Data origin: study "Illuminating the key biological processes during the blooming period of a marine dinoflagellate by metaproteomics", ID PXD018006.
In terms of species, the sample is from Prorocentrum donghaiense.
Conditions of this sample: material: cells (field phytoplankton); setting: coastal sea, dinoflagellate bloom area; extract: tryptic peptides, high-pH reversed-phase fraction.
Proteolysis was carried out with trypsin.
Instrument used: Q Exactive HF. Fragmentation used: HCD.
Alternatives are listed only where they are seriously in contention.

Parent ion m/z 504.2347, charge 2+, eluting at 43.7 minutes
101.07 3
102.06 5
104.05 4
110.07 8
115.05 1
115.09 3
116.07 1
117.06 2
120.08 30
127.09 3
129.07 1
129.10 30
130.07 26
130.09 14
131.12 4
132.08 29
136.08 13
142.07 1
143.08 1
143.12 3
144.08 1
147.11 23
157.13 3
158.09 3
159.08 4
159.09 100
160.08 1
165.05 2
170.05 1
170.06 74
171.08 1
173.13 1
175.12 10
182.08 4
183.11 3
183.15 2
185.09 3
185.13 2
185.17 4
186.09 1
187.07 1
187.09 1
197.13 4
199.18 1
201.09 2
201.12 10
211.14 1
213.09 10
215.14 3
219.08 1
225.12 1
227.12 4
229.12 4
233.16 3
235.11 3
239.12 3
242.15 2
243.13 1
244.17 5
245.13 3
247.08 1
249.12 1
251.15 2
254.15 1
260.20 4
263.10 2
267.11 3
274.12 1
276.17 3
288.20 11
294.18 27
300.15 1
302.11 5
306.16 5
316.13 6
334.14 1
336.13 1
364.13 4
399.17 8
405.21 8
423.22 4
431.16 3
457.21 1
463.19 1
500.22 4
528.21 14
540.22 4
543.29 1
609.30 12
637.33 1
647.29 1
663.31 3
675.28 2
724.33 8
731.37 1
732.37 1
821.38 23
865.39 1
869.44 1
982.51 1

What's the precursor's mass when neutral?
1006.455 Da [(m/z − 1.00728) × 2].

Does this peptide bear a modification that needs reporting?
Nope.

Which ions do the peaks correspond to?
147.11 → y1+
294.18 → y2+
423.22 → y3+
609.30 → y4+
724.33 → y5+
821.38 → y6+
399.17 → b3+
129.10 → y1-H2O+
130.09 → y1-NH3+
276.17 → y2-H2O+
405.21 → y3-H2O+
431.16 → int. DWE
463.19 → int. WEF
528.21 → int. PDWE
102.06 → imm(E)
120.08 → imm(F)
159.09 → imm(W)

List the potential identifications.
1. WPDWEFK: 0.99

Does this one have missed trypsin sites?
No missed cleavages.